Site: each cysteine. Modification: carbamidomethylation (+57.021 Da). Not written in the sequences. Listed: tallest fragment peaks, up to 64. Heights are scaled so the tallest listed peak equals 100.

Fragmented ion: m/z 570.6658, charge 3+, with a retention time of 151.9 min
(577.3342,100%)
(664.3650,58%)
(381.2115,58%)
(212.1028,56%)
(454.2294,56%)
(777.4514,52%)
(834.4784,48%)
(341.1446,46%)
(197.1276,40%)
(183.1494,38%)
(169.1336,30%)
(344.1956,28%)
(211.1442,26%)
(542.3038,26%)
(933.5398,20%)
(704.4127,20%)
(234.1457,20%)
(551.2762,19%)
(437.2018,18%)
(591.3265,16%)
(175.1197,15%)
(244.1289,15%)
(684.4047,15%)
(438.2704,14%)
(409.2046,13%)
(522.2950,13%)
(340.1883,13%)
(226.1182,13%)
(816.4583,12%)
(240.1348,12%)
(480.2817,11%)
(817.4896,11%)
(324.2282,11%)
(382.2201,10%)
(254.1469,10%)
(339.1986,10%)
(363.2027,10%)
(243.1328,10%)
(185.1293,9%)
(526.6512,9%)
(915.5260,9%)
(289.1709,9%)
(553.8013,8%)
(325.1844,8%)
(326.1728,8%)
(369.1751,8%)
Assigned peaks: y2 = 234.15; y3 = 381.21; y4 = 480.28; y5 = 577.33; y5++ = 289.17; y8 = 834.48; b2 = 212.10; b3 = 341.14; b4 = 454.23; b5 = 551.28; b6 = 664.37; b7 = 777.45; b9 = 933.54; y3-H2O = 363.20; y8-H2O = 816.46; b4-NH3 = 437.20; b9-H2O = 915.53; int(PV-CO) = 169.13; int(LP-CO) = 183.15; int(PV) = 197.13; int(LP) = 211.14; int(VGS-H2O) = 226.12; int(EL) = 243.13; int(VGS) = 244.13; int(LPL) = 324.23; int(PEL) = 340.19; int(PVF) = 344.20
Best hit: NPELPLIVGSLPVFSK - 0.99
Modifications: none
Elemental formula: C81H132N18O22
Precursor error: -0.5 ppm
Matched intensity: 78%
Bond coverage: 12 of 15
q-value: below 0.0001
From protein: ABC superfamily transporter subunit (Periplasmic-binding component) (yejA, Q1LLF1)
Protein positions: 233-248
Precursor neutral mass: 1708.976 Da
Residues the ladder does not order: N1-P2, S10-L11, S15-K16

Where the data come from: Sample: Cupriavidus metallidurans CH34. Sample conditions: medium: Tris-buffered mineral salt medium with sodium gluconate. Cleavage enzyme: trypsin. Setup: Orbitrap Exploris 480, HCD.